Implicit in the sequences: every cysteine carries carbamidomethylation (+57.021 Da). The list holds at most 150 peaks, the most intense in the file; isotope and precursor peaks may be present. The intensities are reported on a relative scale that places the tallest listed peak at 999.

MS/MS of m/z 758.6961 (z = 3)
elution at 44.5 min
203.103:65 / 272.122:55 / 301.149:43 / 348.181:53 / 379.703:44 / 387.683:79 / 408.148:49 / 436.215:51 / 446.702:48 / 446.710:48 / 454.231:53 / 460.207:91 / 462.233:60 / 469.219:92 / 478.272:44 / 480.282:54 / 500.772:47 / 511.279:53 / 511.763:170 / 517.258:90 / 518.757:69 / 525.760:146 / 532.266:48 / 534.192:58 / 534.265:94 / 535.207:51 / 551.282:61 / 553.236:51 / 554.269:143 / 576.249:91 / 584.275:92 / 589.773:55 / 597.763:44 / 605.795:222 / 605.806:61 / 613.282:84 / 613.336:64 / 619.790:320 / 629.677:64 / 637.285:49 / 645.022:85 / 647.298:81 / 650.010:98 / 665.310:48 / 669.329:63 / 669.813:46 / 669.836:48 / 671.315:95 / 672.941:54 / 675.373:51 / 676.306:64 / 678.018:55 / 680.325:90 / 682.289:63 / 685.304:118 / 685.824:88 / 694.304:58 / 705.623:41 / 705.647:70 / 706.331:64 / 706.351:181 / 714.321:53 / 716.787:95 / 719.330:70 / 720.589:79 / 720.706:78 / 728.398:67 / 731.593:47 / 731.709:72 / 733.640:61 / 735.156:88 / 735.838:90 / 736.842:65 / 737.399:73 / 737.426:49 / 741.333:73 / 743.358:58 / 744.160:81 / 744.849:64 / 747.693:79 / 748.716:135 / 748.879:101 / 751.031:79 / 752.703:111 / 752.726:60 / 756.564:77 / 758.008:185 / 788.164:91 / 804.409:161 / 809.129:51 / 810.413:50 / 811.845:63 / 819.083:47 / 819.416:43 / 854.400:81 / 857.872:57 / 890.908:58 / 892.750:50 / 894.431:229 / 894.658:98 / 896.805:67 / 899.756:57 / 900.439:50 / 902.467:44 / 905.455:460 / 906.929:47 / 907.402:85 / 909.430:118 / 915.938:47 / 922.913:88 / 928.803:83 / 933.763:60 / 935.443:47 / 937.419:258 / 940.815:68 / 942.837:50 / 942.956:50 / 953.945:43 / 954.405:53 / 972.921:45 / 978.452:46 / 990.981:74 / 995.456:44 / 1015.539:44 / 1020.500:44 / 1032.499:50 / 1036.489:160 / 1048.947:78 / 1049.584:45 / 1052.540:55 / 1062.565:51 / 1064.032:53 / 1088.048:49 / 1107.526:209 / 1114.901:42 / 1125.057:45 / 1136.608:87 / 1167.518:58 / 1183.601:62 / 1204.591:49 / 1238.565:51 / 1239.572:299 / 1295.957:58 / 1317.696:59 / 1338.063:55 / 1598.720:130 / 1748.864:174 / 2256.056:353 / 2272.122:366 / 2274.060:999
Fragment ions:
301.149: b3
348.181: y3
387.683: b7^2
460.207: b8-18^2
469.219: b8^2
518.757: y9^2
525.760: b9^2
554.269: b10^2
584.275: y10^2
619.790: b11^2
669.329: y12^2
669.836: y12^2 iso1
675.373: y6
676.306: b12-18^2
685.304: b12^2
735.838: b13^2
752.703: prec-18^3
804.409: y7
857.872: b15^2
905.455: y8
907.402: b16^2
909.430: a8
937.419: b8
978.452: y17-18^2
1032.499: b9-18
1036.489: y9
1107.526: b10
1167.518: y10
1238.565: b11
2274.060: prec
Possible identities:
  KGDKTDEYLGMMTEDVLNSK (fairly confident, 90%)
Formula: C95H156N24O36S2; Mass error: +4.8 ppm; Explained intensity: 32%; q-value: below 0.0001; Measured neutral mass: 2273.066 Da

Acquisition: The origin of the sample is Chryseobacterium nematophagum. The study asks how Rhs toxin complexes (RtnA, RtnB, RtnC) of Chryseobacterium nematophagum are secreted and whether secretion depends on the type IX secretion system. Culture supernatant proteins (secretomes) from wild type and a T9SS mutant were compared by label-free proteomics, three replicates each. The sample: material: culture supernatant (secreted proteins); time: overnight culture; extract: TCA precipitation. Protein cleavage by trypsin. Note that the instrument was timsTOF HT.